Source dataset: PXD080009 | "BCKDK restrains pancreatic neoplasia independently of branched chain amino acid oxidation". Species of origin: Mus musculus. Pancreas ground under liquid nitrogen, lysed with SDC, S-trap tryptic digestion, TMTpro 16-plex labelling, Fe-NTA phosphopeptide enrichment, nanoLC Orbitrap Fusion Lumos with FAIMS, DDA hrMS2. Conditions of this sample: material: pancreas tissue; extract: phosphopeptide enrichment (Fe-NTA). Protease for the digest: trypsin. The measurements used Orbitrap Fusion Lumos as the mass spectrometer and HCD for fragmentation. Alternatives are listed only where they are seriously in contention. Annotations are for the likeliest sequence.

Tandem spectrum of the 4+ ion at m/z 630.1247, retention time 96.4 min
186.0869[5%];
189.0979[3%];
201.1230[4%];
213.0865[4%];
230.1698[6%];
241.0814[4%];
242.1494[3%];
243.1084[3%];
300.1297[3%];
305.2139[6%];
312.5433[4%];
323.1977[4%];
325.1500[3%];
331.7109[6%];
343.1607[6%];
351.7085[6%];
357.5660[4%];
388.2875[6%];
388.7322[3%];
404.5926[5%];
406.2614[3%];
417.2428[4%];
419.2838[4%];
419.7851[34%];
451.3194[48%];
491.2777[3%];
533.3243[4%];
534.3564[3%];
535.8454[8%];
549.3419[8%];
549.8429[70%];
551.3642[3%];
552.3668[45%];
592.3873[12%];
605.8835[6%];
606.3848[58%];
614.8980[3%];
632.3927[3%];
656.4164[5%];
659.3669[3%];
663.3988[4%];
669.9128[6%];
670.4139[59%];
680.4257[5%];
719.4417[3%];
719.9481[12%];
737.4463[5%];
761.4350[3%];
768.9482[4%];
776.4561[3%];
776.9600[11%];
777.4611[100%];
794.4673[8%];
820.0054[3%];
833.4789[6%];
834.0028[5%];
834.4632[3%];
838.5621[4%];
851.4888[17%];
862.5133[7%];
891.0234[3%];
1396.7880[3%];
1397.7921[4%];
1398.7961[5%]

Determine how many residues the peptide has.
A total of 15 residues.

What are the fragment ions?
777.4611  b(8)^2+
549.8429  b(4)^2+
670.4139  b(6)^2+
606.3848  b(5)^2+
451.3194  y(1)
552.3668  y(2)
419.7851  b(2)^2+
851.4888  y(6)
719.9481  b(7)^2+
794.4673  y(5)
862.5133  b(10)^2+
331.7109  y(3)-H2O^2+
305.2139  intact tag
343.1607  internal QVD
833.4789  y(6)-H2O
186.0869  internal GQ
680.4257  y(3)
834.0028  b(9)^2+
737.4463  y(4)
663.3988  y(3)-NH3
768.9482  b(8)-NH3^2+
838.5621  b(2)
417.2428  y(6)-H2O^2+
834.4632  y(6)-NH3
406.2614  b(1)
891.0234  b(11)^2+
243.1084  internal GGQ
776.4561  y(5)-H2O
242.1494  internal IQ
534.3564  y(2)-H2O
719.4417  y(4)-H2O
300.1297  internal GGGQ
388.7322  y(5)-H2O^2+

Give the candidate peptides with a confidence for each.
(tmtpro)-TK(tmtpro)PYIQVDIGGGQTK(tmtpro)
Conf.: 99%
Could also be: -

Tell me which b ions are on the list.
b1, b2, b4, b5, b6, b7, b8, b9, b10 and b11.

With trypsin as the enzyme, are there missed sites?
No, none.

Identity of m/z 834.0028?
m/z 834.0028 is assigned as b(9)^2+, that is, the first 9 residues (TKPYIQVDI), charge 2+.

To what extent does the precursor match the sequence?
Calc. m/z 630.1269, error -3.5 ppm.